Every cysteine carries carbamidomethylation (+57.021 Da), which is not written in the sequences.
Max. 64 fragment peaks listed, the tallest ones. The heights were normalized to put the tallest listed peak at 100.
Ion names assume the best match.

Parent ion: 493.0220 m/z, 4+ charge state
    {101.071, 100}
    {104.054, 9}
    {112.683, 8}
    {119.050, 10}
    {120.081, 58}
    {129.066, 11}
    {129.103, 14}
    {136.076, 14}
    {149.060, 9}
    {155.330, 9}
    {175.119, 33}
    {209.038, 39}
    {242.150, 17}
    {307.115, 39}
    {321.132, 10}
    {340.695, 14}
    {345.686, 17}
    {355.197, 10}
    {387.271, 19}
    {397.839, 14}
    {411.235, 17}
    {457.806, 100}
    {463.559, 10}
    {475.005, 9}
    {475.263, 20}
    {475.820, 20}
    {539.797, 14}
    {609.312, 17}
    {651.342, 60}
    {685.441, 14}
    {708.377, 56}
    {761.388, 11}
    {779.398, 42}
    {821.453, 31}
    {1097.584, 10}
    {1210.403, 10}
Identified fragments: y1+ +R (175.119), y5+ (651.342), y6+ +Q (779.398), b5+ (609.312), b6+ +V (708.377), b7+ +L (821.453), b7++ (411.235), b8++ +Q (475.263), y6-H2O+ (761.388), b6-H2O++ (345.686), internal-LQ (242.150), imm(Q) (101.071), imm(F) (120.081)
What it could be:
#1 RHLDSVLQQLQTEVFR (strong)
Monoisotopic mass: 1968.0541 Da
Explained intensity: 54%
Cleavages seen: 7 of 15
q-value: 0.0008
Organism: Mus musculus
Measured neutral mass: 1968.059 Da

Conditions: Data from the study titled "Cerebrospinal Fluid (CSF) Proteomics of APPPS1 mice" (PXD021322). Source organism: Mus musculus. Sample conditions: material: cerebrospinal fluid; time: adult. Protease for the digest: trypsin. Instrument and fragmentation method: Q Exactive, HCD.